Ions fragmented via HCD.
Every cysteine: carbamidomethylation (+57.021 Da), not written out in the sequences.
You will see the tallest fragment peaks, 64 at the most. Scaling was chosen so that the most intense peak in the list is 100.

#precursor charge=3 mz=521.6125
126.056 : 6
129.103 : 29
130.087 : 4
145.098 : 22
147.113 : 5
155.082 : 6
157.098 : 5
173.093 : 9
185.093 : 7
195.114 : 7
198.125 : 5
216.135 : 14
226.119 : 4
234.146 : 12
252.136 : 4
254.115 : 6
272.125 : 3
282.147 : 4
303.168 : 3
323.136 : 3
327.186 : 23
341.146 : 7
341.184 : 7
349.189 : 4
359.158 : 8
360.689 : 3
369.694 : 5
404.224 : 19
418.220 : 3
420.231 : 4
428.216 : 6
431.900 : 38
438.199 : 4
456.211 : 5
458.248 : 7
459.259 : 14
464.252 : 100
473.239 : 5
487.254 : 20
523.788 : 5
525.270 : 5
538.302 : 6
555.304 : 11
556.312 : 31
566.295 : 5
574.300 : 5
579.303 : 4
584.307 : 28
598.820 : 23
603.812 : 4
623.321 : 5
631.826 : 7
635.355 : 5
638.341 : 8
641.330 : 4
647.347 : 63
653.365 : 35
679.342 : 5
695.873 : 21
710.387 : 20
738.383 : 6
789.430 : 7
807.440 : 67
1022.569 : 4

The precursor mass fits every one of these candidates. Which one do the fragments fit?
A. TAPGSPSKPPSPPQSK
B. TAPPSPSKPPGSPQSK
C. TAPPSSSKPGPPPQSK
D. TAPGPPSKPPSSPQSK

TAPPSSSKPGPPPQSK, listed as C.

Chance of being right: 99%
Ions assigned: 129.10: y1-H2O, 130.09: y1-NH3, 145.10: a2, 147.11: y1, 155.08: b2-H2O, 157.10: int PS-CO, 173.09: b2, 185.09: int PS, 195.11: int PP, 198.13: int PQ-CO, 216.14: y2-H2O, 226.12: int PQ, 234.15: y2, 252.14: b3-H2O, 254.12: int PSS-H2O, 272.13: int PSS, 282.15: int PPS, 303.17: int SSK, 327.19: y6²⁺, 349.19: b4-H2O, 359.16: int PSSS, 369.69: b8-H2O²⁺, 404.22: y8²⁺, 418.22: b9-H2O²⁺, 431.90: y13³⁺, 456.21: int PPSSS, 459.26: y4, 464.25: y14³⁺, 487.25: int PSSSK, 538.30: y5-H2O, 555.30: y11²⁺, 556.31: y5, 574.30: int PGPPPQ, 584.31: int PPSSSK, 598.82: y12²⁺, 635.36: y6-H2O, 638.34: y13-H2O²⁺, 647.35: y13²⁺, 653.37: y6, 695.87: y14²⁺, 710.39: y7, 738.38: b8-H2O, 789.43: y8-H2O, 807.44: y8, 1022.57: y10